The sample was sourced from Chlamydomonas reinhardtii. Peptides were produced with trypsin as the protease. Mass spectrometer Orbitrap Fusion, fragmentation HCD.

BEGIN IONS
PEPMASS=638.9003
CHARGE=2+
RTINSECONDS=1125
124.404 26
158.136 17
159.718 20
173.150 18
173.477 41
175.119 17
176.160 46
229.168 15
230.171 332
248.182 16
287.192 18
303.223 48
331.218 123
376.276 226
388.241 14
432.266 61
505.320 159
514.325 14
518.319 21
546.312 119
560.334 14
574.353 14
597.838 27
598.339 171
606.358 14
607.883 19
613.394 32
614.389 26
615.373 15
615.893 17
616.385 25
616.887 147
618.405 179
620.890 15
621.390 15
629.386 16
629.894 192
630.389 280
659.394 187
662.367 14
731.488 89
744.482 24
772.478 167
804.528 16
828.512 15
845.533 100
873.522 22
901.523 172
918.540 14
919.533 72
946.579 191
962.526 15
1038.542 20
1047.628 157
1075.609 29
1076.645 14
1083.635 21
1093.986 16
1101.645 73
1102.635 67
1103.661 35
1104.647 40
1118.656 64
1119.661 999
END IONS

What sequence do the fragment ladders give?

Precursor (2+) at m/z 638.9003: neutral mass 1275.786 Da.

y series, read from the C-terminus, beginning at water plus a proton (19.018):
y1 376.276: +357.258 = K(+229.16)
y2 505.320: +129.044 = E
y3 618.405: +113.085 = L/I
y4 731.488: +113.083 = L/I
y5 845.533: +114.045 = N
y6 946.579: +101.046 = T
Gap from the last y ion to MH+: 330.21 = T with the terminal +229.16

b series, N-terminal residue first, counted from a proton (1.007):
b1 331.218: +330.211 = T with the terminal +229.16
b2 432.266: +101.048 = T
b3 546.312: +114.046 = N
b4 659.394: +113.082 = L/I
b5 772.478: +113.084 = L/I
b6 901.523: +129.045 = E
Last b -> MH+ - H2O (whole peptide): 357.26 = K(+229.16)

The peptide assignment is (tmt)-TTNLLEK(tmt), for which the calculated mass is 1275.780 Da. The mass differences alone cannot distinguish L from I.

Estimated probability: 0.99
Fragment ions: 376.276 = y1, 505.320 = y2, 618.405 = y3, 731.488 = y4, 845.533 = y5, 946.579 = y6, 331.218 = b1, 432.266 = b2, 546.312 = b3, 659.394 = b4, 772.478 = b5, 901.523 = b6, 828.512 = y5-NH3, 303.223 = a1, 518.319 = a3, 744.482 = a5, 873.522 = a6, 629.894 = prec-H2O^2+, 630.389 = prec-NH3^2+, 230.171 = whole tag